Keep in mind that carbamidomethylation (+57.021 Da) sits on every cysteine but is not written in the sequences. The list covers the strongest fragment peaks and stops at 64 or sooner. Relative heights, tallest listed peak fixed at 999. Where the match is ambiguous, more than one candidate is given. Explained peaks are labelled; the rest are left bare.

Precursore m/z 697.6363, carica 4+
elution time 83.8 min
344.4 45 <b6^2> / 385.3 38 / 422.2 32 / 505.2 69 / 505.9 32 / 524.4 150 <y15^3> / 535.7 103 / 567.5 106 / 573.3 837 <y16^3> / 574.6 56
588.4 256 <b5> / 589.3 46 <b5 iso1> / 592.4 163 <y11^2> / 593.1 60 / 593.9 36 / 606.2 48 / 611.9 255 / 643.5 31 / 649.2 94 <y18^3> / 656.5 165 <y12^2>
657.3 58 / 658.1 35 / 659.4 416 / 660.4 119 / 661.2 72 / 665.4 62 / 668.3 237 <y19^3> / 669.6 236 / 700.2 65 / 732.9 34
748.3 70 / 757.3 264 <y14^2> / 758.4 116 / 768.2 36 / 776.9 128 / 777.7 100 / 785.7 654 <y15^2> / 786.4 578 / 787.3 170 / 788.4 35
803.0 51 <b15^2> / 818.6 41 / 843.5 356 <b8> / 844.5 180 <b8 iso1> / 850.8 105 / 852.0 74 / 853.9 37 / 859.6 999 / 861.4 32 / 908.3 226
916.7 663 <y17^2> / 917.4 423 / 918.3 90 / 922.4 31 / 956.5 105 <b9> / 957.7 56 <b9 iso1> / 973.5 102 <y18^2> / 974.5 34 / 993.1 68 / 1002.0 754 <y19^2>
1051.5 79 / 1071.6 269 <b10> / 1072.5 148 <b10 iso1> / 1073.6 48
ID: [Acetyl]-SSRTNVVGIDFGNSKTVIAVARNRAI
Posterior probability: 90%
Not ruled out: nothing close
Modified residues: acetylation on the N-terminus; Monoisotopic mass: 2786.5151 Da; Intensity explained: 51%; Protein: Heat shock protein homolog pss1 (pss1, O59838); Taxon: Schizosaccharomyces pombe; Neutral mass: 2786.516 Da; Order not fixed by the main ion series: S1-N5, N13-S14, T16-I26

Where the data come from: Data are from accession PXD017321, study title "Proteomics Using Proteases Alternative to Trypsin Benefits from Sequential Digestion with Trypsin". The biological material was derived from Schizosaccharomyces pombe OY26. MS instrument: LTQ Orbitrap Elite | fragmentation: CID. Fragment tolerance: 0.5 m/z.